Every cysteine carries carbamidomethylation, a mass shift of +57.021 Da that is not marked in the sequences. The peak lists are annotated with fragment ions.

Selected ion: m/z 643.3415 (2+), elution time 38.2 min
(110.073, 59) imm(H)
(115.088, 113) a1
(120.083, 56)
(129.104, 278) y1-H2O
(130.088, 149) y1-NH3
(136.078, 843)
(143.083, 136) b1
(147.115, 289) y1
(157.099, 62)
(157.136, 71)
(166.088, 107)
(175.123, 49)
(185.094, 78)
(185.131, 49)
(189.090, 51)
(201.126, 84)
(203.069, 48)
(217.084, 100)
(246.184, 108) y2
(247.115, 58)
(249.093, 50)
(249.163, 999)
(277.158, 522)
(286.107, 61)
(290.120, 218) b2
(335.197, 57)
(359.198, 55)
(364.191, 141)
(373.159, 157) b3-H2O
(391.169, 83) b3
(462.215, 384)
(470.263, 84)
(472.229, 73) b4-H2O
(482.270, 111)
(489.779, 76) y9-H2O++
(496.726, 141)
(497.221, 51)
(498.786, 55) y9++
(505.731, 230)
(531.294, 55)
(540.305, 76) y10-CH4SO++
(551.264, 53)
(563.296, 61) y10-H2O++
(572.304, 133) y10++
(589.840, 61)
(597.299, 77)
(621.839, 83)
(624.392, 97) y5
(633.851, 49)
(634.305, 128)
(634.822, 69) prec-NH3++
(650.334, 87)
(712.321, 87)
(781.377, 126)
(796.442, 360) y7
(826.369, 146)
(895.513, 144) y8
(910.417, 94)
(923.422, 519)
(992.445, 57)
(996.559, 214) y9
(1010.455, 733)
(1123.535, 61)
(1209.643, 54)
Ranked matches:
  (+43.01)-VM(+15.99)TVGDHQLVK	90%
PTMs: carbamylation on the N-terminus and oxidation on M2; Error: +14.6 ppm; Bonds covered: 7 of 10; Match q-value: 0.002; Source protein: Glyceraldehyde-3-phosphate dehydrogenase (gap, A0A2R7ZY66); Residues: 298-308; Taxon: Carnobacterium divergens; Precursor neutral mass: 1284.668 Da; Stretches of unproven order: G5-D6, H7-L9

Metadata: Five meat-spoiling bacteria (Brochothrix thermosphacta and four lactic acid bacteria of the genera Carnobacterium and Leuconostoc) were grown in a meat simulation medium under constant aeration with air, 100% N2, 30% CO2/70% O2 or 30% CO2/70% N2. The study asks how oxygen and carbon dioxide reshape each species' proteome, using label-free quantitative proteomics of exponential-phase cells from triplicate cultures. Conditions of this sample: material: bacterial cells; medium: meat simulation medium; time: exponential growth phase. The enzyme used for digestion was trypsin. Precursors were fragmented using HCD; instrument: Q Exactive HF-X.